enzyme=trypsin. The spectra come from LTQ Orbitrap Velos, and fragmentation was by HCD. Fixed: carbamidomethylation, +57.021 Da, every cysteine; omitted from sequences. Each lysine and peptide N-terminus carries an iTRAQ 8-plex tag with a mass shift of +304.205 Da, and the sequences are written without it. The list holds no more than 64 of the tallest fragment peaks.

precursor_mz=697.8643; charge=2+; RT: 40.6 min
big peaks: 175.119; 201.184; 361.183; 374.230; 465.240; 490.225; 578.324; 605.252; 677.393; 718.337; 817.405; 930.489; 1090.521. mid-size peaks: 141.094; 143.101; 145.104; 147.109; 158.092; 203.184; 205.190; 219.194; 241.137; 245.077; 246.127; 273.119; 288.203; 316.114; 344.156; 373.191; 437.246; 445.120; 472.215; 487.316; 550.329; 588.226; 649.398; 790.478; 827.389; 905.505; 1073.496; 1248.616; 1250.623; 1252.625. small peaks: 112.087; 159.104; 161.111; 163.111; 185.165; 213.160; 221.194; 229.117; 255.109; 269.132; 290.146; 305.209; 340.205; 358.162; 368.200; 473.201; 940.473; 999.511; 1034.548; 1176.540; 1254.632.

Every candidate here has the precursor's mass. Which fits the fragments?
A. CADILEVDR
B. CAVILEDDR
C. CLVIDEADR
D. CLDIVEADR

Answer: C

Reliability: 99%
Explained peaks: 112.087 (Imm-R-NH3), 158.092 (y1-NH3), 175.119 (y1), 185.165 (internal LV-CO), 213.160 (internal LV), 229.117 (internal ID), 245.077 (internal DE), 273.119 (y2-NH3), 290.146 (y2), 305.209 (whole tag), 316.114 (internal DEA), 344.156 (y3-NH3), 358.162 (internal IDE), 361.183 (y3), 437.246 (a1), 465.240 (b1), 472.215 (y4-H2O), 473.201 (y4-NH3), 490.225 (y4), 550.329 (a2), 578.324 (b2), 588.226 (y5-NH3), 605.252 (y5), 649.398 (a3), 677.393 (b3), 718.337 (y6), 790.478 (b4), 817.405 (y7), 905.505 (b5), 930.489 (y8), 1034.548 (b6)